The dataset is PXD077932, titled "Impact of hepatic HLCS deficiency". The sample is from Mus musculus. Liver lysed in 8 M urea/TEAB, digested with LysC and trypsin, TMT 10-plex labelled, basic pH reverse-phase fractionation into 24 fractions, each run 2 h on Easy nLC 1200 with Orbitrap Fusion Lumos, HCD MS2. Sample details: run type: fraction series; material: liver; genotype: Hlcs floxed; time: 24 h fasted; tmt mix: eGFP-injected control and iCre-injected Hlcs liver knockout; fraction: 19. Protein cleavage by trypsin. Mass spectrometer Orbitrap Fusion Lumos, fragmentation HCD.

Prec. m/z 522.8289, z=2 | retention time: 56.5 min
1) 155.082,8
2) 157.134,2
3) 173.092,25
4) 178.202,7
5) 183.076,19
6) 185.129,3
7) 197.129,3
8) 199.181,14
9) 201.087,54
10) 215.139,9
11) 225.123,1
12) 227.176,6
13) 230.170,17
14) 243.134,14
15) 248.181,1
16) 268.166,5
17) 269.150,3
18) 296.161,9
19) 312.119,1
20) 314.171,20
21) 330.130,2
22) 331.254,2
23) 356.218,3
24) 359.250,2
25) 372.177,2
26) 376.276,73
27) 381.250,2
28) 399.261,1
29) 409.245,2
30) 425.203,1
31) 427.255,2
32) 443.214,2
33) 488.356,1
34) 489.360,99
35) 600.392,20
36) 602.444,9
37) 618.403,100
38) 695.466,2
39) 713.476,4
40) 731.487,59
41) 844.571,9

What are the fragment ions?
{"y1": 376.276, "y2": 489.360, "y3": 618.403, "y4": 731.487, "y5": 844.571, "b2": 201.087, "b3": 314.171, "b4": 427.255, "y1-NH3": 359.250, "y3-H2O": 600.392, "y4-H2O": 713.476, "b2-H2O": 183.076, "b3-H2O": 296.161, "b4-H2O": 409.245, "a2": 173.092, "a4": 399.261, "int. AL-CO": 157.134, "int. AL": 185.129, "int. LL-CO": 199.181, "int. LE-CO": 215.139, "int. LE-H2O": 225.123, "int. LL": 227.176, "int. LE": 243.134, "int. LLE": 356.218, "intact tag": 230.170}

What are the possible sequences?
EALLELK[+229.1629] - near certain, 98%

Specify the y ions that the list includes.
y1, y2, y3, y4 and y5.